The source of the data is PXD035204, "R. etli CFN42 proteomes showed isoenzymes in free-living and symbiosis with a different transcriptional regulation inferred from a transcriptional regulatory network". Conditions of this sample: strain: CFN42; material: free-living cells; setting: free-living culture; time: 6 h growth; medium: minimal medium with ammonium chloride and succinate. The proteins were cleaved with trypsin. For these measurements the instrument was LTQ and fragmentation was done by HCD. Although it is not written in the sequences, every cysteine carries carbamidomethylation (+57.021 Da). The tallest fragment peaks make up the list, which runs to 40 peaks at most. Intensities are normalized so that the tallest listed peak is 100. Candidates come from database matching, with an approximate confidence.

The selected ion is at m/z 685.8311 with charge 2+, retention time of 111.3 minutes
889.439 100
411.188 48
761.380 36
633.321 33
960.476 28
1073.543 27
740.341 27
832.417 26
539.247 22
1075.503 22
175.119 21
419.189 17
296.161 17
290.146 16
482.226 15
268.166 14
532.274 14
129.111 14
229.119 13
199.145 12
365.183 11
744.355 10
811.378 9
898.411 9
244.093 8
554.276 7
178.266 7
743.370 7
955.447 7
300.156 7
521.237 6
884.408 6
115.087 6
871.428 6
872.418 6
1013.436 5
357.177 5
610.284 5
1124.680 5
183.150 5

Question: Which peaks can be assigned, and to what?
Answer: 175.119 is y1 | 290.146 is y2 | 419.189 is y3 | 532.274 is y4 | 633.321 is y5 | 761.380 is y6 | 832.417 is y7 | 889.439 is y8 | 960.476 is y9 | 1075.503 is y10 | 296.161 is b3 | 411.188 is b4 | 482.226 is b5 | 539.247 is b6 | 610.284 is b7 | 743.370 is y6-H2O | 744.355 is y6-NH3 | 871.428 is y8-H2O | 872.418 is y8-NH3 | 521.237 is b6-H2O | 268.166 is a3 | 229.119 is internal ID | 244.093 is internal DAG | 300.156 is internal AID | 357.177 is internal IDAG

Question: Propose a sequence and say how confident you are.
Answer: [-17.0265]-QAIDAGAQTLEDR
Probability: 99%
Could also be: none found

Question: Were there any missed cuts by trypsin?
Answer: There are none.